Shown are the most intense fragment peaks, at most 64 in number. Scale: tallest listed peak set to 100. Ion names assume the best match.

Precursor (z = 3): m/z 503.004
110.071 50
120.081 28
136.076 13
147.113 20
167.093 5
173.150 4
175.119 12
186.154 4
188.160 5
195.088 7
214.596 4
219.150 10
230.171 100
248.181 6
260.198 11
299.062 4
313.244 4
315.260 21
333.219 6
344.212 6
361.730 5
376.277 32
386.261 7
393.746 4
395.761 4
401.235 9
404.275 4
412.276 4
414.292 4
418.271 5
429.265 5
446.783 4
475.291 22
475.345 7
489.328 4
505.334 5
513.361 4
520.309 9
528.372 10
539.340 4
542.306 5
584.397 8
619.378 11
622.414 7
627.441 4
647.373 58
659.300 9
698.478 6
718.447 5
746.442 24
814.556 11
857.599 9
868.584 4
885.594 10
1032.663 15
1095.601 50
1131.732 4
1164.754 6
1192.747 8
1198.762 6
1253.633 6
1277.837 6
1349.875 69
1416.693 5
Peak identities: 376.277: y1+, 475.345: y2+, 622.414: y3+, 1164.754: y6+, 814.556: b3+, 885.594: b4+, 1032.663: b5+, 1131.732: b6+, 315.260: a1+, 857.599: a4+, 120.081: imm. F, 230.171: intact tag
Interpretation: [TMT6plex]-LK[TMT6plex]NAFVK[TMT6plex] - high
Calculated mass: 1505.9902 Da; Explained intensity: 30%; Cleavages seen: 5 of 6; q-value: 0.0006; Organism: Homo sapiens

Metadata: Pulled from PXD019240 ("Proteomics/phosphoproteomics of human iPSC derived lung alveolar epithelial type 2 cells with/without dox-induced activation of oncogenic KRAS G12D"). The sample material stems from Homo sapiens. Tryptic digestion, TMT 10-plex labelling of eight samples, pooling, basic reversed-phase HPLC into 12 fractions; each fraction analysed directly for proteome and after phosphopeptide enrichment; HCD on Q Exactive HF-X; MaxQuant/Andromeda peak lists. Sample conditions: strain: iPSC line with NKX2-1 GFP and SFTPC tdTomato reporters; material: iPSC-derived alveolar epithelial type 2 cells; genotype: doxycycline-inducible KRAS G12D in AAVS1; extract: whole proteome; tmt mix: doxycycline vs vehicle. Protein cleavage by trypsin. Note that the instrument was Q Exactive HF-X. Note that fragments of known charge are reported as if singly charged.